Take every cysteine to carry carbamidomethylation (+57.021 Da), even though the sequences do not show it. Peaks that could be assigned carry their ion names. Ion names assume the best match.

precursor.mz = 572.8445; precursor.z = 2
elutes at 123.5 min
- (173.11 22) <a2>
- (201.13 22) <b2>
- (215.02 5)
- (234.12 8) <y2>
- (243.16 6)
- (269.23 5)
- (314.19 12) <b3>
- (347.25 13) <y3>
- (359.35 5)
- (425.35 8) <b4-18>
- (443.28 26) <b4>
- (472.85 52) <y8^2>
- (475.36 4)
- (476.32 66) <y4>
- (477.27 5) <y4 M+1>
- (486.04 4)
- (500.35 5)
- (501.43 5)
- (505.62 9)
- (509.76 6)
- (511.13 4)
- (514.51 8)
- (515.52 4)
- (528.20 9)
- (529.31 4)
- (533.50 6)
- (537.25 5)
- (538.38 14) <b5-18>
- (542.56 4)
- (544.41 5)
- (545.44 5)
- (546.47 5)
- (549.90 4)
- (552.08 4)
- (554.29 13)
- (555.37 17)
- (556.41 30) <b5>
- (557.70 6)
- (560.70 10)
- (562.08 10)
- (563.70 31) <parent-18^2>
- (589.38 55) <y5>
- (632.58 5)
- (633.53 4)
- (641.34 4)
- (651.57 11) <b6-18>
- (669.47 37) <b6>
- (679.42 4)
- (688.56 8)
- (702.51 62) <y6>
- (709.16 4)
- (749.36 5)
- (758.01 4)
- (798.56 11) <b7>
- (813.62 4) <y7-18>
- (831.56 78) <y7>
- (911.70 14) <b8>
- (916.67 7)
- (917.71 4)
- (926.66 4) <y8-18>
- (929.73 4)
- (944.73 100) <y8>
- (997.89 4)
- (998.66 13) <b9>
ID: SLLEILEISK [99%]
PTMs: none
Formula: C52H93N11O17
Calculated mass: 1143.6751 Da
Precursor error: -0.6 ppm
Matched intensity: 75%
Bonds covered: 8 of 9
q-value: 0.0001
Protein: Uncharacterized protein (NWMN_2527, A0A0H3KAN0)
Observed mass: 1143.674 Da

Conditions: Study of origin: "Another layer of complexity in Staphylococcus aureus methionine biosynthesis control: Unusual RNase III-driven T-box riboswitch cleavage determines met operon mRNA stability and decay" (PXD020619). Biological source: Staphylococcus aureus subsp. aureus str. Newman. Experimental condition: strain: Newman; material: cells; medium: chemically defined medium without methionine; treatment: methionine addition after methionine deprivation; dose: 10 mM methionine; time: 240 min after methionine addition; method: Orbitrap Elite, label-free. The digesting enzyme was trypsin. Fragmentation = CID. Fragment tolerance: 0.5 m/z.